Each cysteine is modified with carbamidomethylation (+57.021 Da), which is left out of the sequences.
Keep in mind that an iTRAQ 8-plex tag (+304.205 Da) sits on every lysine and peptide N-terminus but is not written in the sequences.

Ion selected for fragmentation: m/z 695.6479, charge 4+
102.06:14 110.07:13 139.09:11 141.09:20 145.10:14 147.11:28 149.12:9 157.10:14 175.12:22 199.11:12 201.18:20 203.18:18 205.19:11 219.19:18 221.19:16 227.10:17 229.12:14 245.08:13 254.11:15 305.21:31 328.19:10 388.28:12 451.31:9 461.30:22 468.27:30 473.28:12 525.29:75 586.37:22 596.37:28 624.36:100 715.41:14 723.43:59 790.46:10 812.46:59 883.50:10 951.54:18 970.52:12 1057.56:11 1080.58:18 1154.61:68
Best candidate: YGVVLDEIKPSSAPELQAVR
Probability: 99%
Competing matches: n/a
Modifications: only the fixed ones; Calculated monoisotopic mass: 2778.5741 Da
Peak labels: 102.06 imm E, 157.10 internal-GV, 175.12 y1, 199.11 internal-PE-28, 227.10 internal-PE, 229.12 internal-LD, 245.08 internal-DE, 468.27 b1, 473.28 y4, 525.29 b2, 586.37 y5, 596.37 a3, 624.36 b3, 715.41 y6, 723.43 b4, 790.46 internal-DEIK, 812.46 y7, 883.50 y8, 951.54 b6, 970.52 y9, 1057.56 y10, 1080.58 b7, 1154.61 y11

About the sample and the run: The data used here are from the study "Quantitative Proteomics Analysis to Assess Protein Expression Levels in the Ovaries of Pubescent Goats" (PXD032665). Organism(s): Capra hircus. Sample conditions: strain: Anhui white goat; material: ovary; itraq mix: prepubertal and pubertal ovaries. Enzyme used for proteolysis: trypsin. Instrument = Q Exactive HF.